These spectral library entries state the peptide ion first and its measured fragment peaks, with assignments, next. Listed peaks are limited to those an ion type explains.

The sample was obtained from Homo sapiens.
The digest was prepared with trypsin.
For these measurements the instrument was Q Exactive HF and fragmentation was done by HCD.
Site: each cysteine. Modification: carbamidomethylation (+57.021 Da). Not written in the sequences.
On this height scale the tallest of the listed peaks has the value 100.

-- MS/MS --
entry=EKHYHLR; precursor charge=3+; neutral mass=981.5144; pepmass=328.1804
Product m/z | height % | Annotation
--- | --- | ---
84.045 | 29 | imm(E-H2O)
84.081 | 81 | imm(K-NH3)
86.097 | 97 | imm(L/I)
102.056 | 16 | a1
110.072 | 100 | imm(H)
112.087 | 10 | imm(R-NH3)
136.076 | 36 | imm(Y)
175.119 | 55 | y1
213.135 | 29 | y3++
240.135 | 12 | b2-H2O
273.134 | 10 | int. HY-CO
288.203 | 42 | y2
294.667 | 25 | y4++
301.130 | 14 | int. HY
322.175 | 53 | precursor-H2O+++
363.196 | 49 | y5++
425.262 | 36 | y3
588.326 | 29 | y4
Confidence: very high, 98%

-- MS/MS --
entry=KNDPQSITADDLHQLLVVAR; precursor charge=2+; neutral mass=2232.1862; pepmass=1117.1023
Product m/z | height % | Annotation
--- | --- | ---
175.119 | 19 | y1
226.118 | 11 | b2-NH3
246.157 | 11 | y2
345.225 | 16 | y3
358.174 | 36 | b3
444.294 | 17 | y4
557.377 | 12 | y5
583.283 | 11 | b5
670.461 | 12 | y6
783.401 | 23 | b7
798.525 | 17 | y7
929.515 | 10 | y17-H2O++
935.576 | 20 | y8
938.519 | 100 | y17++
996.034 | 13 | y18++
996.531 | 17 | y18++ iso1
1048.666 | 29 | y9
1053.049 | 14 | y19++
1070.512 | 15 | b10
1108.094 | 19 | precursor-H2O++
1108.595 | 48 | precursor-NH3++
1163.695 | 30 | y10
1185.551 | 12 | b11
1278.726 | 21 | y11
1349.752 | 27 | y12
1450.805 | 86 | y13
1563.888 | 25 | y14
1650.921 | 28 | y15
1876.051 | 40 | y17
Confidence: very high, 99%

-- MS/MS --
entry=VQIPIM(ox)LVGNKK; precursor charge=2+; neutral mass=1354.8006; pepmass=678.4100
Product m/z | height % | Annotation
--- | --- | ---
101.072 | 4 | imm(Q)
129.102 | 20 | y1-H2O
130.087 | 4 | y1-NH3
147.113 | 8 | y1
183.150 | 6 | int. IP-CO
200.140 | 4 | a2
211.108 | 13 | b2-NH3
211.144 | 3 | int. IP
228.134 | 100 | b2
341.219 | 9 | b3
358.180 | 3 | int. PIM(ox)
446.273 | 6 | y4
471.267 | 4 | int. IPIM(ox)
476.305 | 3 | y9-CH4SO++
508.304 | 16 | y9++
545.345 | 3 | y5
564.844 | 9 | y10++
951.601 | 28 | y9-CH4SO
1015.598 | 42 | y9
1064.689 | 6 | y10-CH4SO
1128.680 | 9 | y10
Confidence: very high, 99%

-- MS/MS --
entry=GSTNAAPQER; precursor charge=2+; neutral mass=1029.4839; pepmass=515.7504
Product m/z | height % | Annotation
--- | --- | ---
74.061 | 24 | imm(T)
84.045 | 12 | imm(E-H2O)
175.119 | 57 | y1
228.098 | 11 | b3-H2O
287.136 | 12 | y2-NH3
529.274 | 100 | y4
600.310 | 53 | y5
671.348 | 32 | y6
785.393 | 19 | y7
Confidence: very high, 99%